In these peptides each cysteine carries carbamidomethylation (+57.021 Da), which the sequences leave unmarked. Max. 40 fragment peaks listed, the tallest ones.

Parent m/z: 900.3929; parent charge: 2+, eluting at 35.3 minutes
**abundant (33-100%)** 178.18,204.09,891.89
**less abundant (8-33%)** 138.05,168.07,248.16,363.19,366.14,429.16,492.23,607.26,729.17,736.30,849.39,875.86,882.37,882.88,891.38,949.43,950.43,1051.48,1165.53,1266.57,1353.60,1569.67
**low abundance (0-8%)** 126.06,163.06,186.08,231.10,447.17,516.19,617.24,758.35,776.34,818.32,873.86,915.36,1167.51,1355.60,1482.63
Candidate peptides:
1) E[+14.0157]SSESTNTTIEDEDTK (fairly high)
Mods: methylation on E1; Backbone bonds with an ion: 12 of 15; Precursor neutral mass: 1798.771 Da; Residues the ladder does not order: E1-S2, S3-E4, T15-K16
Peak assignments: b2 231.10; y2 248.16; y3 363.19; b4-H2O 429.16; b4 447.17; y4 492.23; b5-H2O 516.19; y5 607.26; b6-H2O 617.24; y6 736.30; y14-H2O++ 776.34; y7 849.39; precursor-H2O++ 891.38; precursor-H2O++ isotope 891.89; y8 950.43; y9 1051.48; y10 1165.53; y11 1266.57; y12 1353.60; y14 1569.67

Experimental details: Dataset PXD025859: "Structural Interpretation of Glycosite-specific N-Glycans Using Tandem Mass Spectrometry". Recorded for this sample: organism: Mus musculus; material: brain; treatment: fucosidase. Digestion was done with trypsin. MS2 spectra: HCD, acquired on Orbitrap Fusion Lumos.